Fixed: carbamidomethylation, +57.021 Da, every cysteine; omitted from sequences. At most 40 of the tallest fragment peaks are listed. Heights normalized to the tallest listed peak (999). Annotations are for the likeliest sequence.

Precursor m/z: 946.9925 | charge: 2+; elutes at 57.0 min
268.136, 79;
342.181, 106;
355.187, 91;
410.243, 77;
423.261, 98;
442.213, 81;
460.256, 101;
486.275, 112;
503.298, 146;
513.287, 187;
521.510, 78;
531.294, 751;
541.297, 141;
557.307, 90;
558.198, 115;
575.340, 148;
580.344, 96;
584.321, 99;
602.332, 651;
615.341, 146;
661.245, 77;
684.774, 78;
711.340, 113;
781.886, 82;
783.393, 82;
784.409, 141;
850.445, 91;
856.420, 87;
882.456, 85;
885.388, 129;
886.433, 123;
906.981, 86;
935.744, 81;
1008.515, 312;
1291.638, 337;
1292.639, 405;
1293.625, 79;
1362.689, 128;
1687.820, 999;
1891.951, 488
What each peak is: 531.294 (b6), 602.332 (b7), 1292.639 (y13 iso1), 1291.638 (y13), 1008.515 (y11), 513.287 (b6-H2O), 503.298 (a6), 541.297 (y5), 1362.689 (y14), 460.256 (b5), 584.321 (b7-H2O), 783.393 (y9)
Top candidate: AFLGAAAPWPQAGGGPPEAK - highly likely
Elemental formula: C88H129N23O24
Share of listed intensity explained: 45%
Cleavages seen: 6 of 19
Measured neutral mass: 1891.970 Da

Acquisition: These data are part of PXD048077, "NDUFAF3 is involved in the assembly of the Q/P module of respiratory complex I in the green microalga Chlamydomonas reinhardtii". The sample material stems from Chlamydomonas reinhardtii. Conditions of this sample: material: purified mitochondria; extract: immunoprecipitation eluate. Digestion of the proteins employed trypsin. Acquisition was done on Q Exactive.